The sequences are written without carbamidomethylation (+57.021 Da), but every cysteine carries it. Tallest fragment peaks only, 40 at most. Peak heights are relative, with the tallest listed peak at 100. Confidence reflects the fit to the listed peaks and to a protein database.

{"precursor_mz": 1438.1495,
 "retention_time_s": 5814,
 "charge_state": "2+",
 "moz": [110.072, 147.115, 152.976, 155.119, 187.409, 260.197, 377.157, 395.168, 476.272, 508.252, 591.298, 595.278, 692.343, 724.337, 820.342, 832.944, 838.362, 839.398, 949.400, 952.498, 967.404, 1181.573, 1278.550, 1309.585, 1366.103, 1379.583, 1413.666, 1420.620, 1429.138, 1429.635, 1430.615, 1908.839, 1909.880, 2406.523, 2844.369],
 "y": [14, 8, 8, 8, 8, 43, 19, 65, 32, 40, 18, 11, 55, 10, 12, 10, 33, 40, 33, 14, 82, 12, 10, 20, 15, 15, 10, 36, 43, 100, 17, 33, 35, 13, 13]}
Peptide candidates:
1) EQHLSENEPVDTNSDNNLFTDTDLK | 0.99
Formula: C119H183N33O50
Error: +1.8 ppm
Bonds covered: 16 of 24
Source protein: Nibrin (NBN, O60934)
Position in protein: 505-529
Species: Homo sapiens
Order not shown by the fragments: E1-Q2, P9-D11, N13-N17, T22-D23
Identified fragments: 110.072 -> Imm-H, 147.115 -> y1, 260.197 -> y2, 377.157 -> b3-H2O, 395.168 -> b3, 476.272 -> y4, 508.252 -> b4, 591.298 -> y5, 595.278 -> b5, 692.343 -> y6, 724.337 -> b6, 820.342 -> b7-H2O, 838.362 -> b7, 839.398 -> y7, 949.400 -> b8-H2O, 952.498 -> y8, 967.404 -> b8, 1278.550 -> b11, 1309.585 -> y23^2, 1379.583 -> b12, 1429.138 -> parent-H2O^2, 1429.635 -> parent-NH3^2

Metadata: Sample species: Homo sapiens. Conditions of this sample: method: Q Exactive, LC-MS/MS. The proteins underwent trypsin digestion. The technique used to fragment the peptides was HCD.